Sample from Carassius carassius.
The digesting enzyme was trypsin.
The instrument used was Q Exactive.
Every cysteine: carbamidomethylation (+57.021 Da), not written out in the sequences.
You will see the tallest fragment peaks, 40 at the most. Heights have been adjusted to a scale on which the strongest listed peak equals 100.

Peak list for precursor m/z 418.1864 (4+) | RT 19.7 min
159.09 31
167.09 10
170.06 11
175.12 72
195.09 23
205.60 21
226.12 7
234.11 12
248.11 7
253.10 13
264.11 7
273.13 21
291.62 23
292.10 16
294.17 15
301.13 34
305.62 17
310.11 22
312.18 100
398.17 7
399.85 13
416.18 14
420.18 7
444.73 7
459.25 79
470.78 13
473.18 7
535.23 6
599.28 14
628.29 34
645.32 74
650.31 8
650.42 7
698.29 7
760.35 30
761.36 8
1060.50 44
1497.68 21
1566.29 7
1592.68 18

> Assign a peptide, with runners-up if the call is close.
DGHYHGDKDWFHR, probability 0.99

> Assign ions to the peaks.
  312.18 y2
  459.25 y3
  645.32 y4
  175.12 y1
  1060.50 y8
  301.13 int(HY)
  628.29 y4-17
  159.09 imm W
  760.35 y5
  195.09 int(GH)
  310.11 b3
  1497.68 y11
  273.13 int(HY-28)
  305.62 b5^2
  292.10 b3-18
  294.17 y2-18
  599.28 y9^2
  416.18 int(GDKD)
  399.85 y9^3
  167.09 int(GH-28)
  444.73 y6^2
  473.18 b4

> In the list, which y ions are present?
y1, y2, y3, y4, y5, y6, y8, y9 and y11.

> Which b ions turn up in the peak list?
b3, b4 and b5.

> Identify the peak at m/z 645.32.
The ion observed at m/z 645.32 is y4. It represents the last 4 residues (WFHR), charge 1+.